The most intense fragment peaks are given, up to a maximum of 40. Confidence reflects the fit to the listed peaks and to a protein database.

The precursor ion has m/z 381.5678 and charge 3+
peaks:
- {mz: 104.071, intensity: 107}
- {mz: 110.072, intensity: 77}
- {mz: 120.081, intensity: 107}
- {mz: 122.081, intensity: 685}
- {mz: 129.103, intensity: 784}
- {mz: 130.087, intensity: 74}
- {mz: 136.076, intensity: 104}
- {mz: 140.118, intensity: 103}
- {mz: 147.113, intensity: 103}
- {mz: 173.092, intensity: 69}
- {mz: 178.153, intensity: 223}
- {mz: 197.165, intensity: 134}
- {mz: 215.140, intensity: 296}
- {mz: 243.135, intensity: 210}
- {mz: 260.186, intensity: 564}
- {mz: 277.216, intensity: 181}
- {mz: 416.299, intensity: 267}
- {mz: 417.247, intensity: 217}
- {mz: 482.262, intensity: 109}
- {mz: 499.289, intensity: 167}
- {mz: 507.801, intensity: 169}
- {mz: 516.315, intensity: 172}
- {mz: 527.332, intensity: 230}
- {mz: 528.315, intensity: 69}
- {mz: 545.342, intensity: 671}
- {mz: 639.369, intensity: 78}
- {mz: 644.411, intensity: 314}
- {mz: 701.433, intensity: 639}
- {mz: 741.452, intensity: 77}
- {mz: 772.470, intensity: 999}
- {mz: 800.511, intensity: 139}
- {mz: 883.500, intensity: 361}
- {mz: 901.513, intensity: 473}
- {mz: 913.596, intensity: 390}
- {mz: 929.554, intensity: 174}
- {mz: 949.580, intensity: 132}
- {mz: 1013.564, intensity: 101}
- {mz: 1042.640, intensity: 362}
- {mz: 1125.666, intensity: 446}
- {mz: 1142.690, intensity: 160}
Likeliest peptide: KLEAGVERIK
Match confidence: 99%
Modified residues: none
Formula: C50H91N15O15
Theoretical neutral mass: 1141.6819 Da
Precursor error: -0.3 ppm
Share of listed intensity explained: 57%
From protein: Guanine nucleotide-binding protein G(I)/G(S)/G(O) subunit gamma-10 (GNG10, P50151)
Protein's organism: Homo sapiens
Neutral mass: 1141.682 Da
Order taken from the database: none
Peak assignments: y(1)-H2O = 129.103; y(1)-NH3 = 130.087; y(1) = 147.113; internal LE-CO = 215.140; internal LE = 243.135; y(3) = 416.299; b(5)-NH3 = 482.262; b(5) = 499.289; y(9)^2 = 507.801; y(4)-H2O = 527.332; y(4)-NH3 = 528.315; y(4) = 545.342; y(5) = 644.411; y(6) = 701.433; y(7) = 772.470; b(8) = 883.500; y(8) = 901.513; prec = 1142.690

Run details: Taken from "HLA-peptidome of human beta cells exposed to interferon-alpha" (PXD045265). Source organism: Homo sapiens. Immunopeptidomics of the human ECN90 beta-cell line, resting or exposed to interferon-alpha, to see how the cytokine changes the HLA class I peptide repertoire. Only interferon-alpha-treated runs are present in this subset, with biological replicates split into odd and even HPLC fractions. HLA-I immunoprecipitation with W6/32 antibody, peptides eluted in 10% acetic acid, fractionated by RP-HPLC (odd/even pools), analysed on Ultimate 3000 RSLCnano with Fusion Lumos, C18 column, DDA, label-free. No enzymatic digestion preceded the measurement of these peptides.